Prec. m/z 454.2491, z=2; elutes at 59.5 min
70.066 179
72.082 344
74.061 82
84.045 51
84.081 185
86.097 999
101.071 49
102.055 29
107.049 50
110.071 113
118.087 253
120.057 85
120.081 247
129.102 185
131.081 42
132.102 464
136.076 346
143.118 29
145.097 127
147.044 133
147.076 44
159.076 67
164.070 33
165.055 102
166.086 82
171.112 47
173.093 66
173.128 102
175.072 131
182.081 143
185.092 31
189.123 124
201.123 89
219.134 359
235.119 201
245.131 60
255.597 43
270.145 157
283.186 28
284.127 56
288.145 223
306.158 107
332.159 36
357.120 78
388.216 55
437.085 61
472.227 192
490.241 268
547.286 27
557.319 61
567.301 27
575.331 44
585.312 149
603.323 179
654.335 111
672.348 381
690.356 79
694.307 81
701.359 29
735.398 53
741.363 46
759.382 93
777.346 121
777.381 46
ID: TAKSPFSAV - 98%
PTMs: none; Molecular formula: C41H66N10O13; Theoretical neutral mass: 906.4811 Da; Precursor mass error: +2.8 ppm; Share of listed intensity explained: 21%; Protein's organism: Homo sapiens; Precursor neutral mass: 906.484 Da; Order not shown by the fragments: T1-A2, K3-S4, P5-S7
Matched peaks:
72.082 → immonium V
118.087 → y(1)
120.081 → immonium F
84.081 → immonium K-NH3
70.066 → immonium P
145.097 → a(2)
189.123 → y(2)
74.061 → a(1)
173.093 → b(2)
388.216 → b(4)
735.398 → y(7)
171.112 → y(2)-H2O
701.359 → b(7)-H2O

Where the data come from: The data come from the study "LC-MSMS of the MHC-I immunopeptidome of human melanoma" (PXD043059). Biological source: Homo sapiens. Recorded for this sample: extract: MHC class I immunoprecipitated peptides. A protease was not used on the sample before the peptides were measured. MS used: orbitrap.